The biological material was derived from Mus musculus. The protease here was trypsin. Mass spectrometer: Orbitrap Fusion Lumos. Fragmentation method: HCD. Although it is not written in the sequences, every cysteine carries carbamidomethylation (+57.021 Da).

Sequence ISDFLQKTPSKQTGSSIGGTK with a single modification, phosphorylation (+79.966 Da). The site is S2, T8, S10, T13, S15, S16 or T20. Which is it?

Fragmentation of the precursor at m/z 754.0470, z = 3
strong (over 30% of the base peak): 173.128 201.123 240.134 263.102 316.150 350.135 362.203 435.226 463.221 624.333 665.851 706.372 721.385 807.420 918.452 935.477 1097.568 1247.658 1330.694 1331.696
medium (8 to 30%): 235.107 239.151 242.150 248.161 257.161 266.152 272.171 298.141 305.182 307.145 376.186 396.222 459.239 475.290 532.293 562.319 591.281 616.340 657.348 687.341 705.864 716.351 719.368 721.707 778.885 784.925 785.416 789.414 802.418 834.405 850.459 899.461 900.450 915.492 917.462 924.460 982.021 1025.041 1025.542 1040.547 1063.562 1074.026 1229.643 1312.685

Ion evidence (y13++ at 624.333 and y13+ at 1247.658) fits T8, not S10. The modification must be on T8, not on T13, to fit y9+ at 807.420, y10+ at 935.477 and y13+ at 1247.658. The assignment to T8 agrees with b2+ at 201.123, b3+ at 316.150 and b4+ at 463.221, while the assignment to S2 does not. Result: site T8, ISDFLQKT[+79.9663]PSKQTGSSIGGTK.

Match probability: 0.99
Matched peaks: 173.128 -> a2+, 201.123 -> b2+, 235.107 -> internal DF-CO, 242.150 -> internal LQ, 248.161 -> y2+, 257.161 -> internal QK, 263.102 -> internal DF, 298.141 -> b3-H2O+, 305.182 -> y3+, 316.150 -> b3+, 350.135 -> internal SDF, 362.203 -> y4+, 376.186 -> internal DFL, 435.226 -> a4+, 459.239 -> y10-H2O++, 463.221 -> b4+, 475.290 -> y5+, 532.293 -> y11++, 562.319 -> y6+, 624.333 -> y13++, 665.851 -> y14-H3PO4++, 687.341 -> b6-NH3+, 706.372 -> y8+, 716.351 -> y20+++, 721.385 -> precursor-H3PO4+++, 778.885 -> y15++, 789.414 -> y9-H2O+, 807.420 -> y9+, 834.405 -> y16-NH3++, 850.459 -> y17-H3PO4++, 899.461 -> y17++, 915.492 -> b8-H3PO4+, 917.462 -> y10-H2O+, 918.452 -> y10-NH3+, 935.477 -> y10+, 1025.041 -> y20-H3PO4++, 1025.542 -> y20-H3PO4++ 13C, 1063.562 -> y11+, 1074.026 -> y20++, 1229.643 -> y13-H2O+, 1247.658 -> y13+, 1330.694 -> y14-H3PO4+, 1331.696 -> y14-H3PO4+ 13C